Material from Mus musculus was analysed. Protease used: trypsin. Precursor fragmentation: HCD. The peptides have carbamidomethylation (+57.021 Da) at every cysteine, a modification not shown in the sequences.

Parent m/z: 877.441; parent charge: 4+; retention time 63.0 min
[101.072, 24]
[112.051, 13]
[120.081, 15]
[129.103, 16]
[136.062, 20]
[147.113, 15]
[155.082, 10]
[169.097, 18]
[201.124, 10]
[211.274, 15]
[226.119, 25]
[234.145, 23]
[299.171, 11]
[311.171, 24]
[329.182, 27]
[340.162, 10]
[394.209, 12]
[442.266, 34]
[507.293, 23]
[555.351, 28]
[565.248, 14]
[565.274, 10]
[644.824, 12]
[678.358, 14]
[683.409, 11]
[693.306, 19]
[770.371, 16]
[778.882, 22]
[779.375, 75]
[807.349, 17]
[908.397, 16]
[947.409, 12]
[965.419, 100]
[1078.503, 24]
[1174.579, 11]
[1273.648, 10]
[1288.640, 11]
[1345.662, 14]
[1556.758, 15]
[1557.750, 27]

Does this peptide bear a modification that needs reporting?
Reportable modification: yes; oxidation on M8.

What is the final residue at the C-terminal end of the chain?
It is lysine (K).

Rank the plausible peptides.
VTQILGAM[Oxidation]ESQVGGGPAGPALPNGPLLGTNGATDDSK (99%)

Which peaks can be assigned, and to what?
101.072 = imm(Q), 129.103 = y1-H2O, 147.113 = y1, 155.082 = internal GP, 169.097 = internal PA, 201.124 = b2, 226.119 = internal GPA, 234.145 = y2, 311.171 = b3-H2O, 329.182 = b3, 394.209 = internal PAGPA, 442.266 = b4, 507.293 = internal PAGPAL, 555.351 = b5, 565.248 = y5, 644.824 = y13(2+), 683.409 = b7, 693.306 = y7, 770.371 = y16-NH3(2+), 778.882 = y16(2+), 807.349 = y8, 908.397 = y9, 947.409 = y10-H2O, 965.419 = y10, 1078.503 = y11, 1174.579 = b11, 1273.648 = b12, 1288.640 = y13, 1345.662 = y14, 1556.758 = y16, 1557.750 = y16 13C

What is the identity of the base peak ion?
The ion observed at m/z 965.419 is y10. It represents the last 10 residues (GTNGATDDSK), charge 1+.